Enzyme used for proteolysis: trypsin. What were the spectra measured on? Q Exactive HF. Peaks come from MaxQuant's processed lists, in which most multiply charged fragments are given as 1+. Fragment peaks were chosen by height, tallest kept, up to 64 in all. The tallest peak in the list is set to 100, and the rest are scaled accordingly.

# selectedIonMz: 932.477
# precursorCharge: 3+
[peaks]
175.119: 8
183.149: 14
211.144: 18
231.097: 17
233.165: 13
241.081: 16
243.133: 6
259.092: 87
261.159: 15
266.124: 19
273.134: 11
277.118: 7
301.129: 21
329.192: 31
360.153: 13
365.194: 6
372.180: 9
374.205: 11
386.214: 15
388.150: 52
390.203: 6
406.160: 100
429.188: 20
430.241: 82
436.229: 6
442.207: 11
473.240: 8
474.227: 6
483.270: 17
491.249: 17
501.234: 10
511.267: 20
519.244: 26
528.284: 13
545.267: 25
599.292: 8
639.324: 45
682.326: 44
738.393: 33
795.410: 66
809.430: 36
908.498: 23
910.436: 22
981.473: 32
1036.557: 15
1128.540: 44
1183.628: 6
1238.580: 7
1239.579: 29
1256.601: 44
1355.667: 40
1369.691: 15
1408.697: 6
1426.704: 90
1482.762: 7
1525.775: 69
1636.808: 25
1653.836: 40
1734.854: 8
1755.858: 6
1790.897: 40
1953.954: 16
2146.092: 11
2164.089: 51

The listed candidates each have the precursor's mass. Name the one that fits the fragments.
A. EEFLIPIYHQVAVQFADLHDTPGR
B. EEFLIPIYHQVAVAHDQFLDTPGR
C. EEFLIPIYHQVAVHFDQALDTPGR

A, which is EEFLIPIYHQVAVQFADLHDTPGR.

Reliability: 0.99
Assignments: 175.12 [y1]; 329.19 [y3]; 430.24 [y4]; 545.27 [y5]; 273.13 [y5^2+]; 682.33 [y6]; 795.41 [y7]; 910.44 [y8]; 981.47 [y9]; 1128.54 [y10]; 1256.60 [y11]; 1355.67 [y12]; 1426.70 [y13]; 1525.78 [y14]; 1653.84 [y15]; 1790.90 [y16]; 1953.95 [y17]; 2164.09 [y19]; 259.09 [b2]; 406.16 [b3]; 519.24 [b4]; 1238.58 [y11-H2O]; 1239.58 [y11-NH3]; 1408.70 [y13-H2O]; 1636.81 [y15-NH3]; 2146.09 [y19-H2O]; 241.08 [b2-H2O]; 388.15 [b3-H2O]; 501.23 [b4-H2O]; 231.10 [a2]; 491.25 [a4]; 183.15 [int IP-CO]; 211.14 [int IP]; 233.17 [int FL-CO]; 261.16 [int FL]; 266.12 [int HQ]; 277.12 [int EF]; 301.13 [int YH]; 365.19 [int HQV]; 374.21 [int PIY]; 390.20 [int EFL]; 429.19 [int YHQ]; 436.23 [int HQVA]; 511.27 [int PIYH]; 639.32 [int PIYHQ]; 738.39 [int PIYHQV]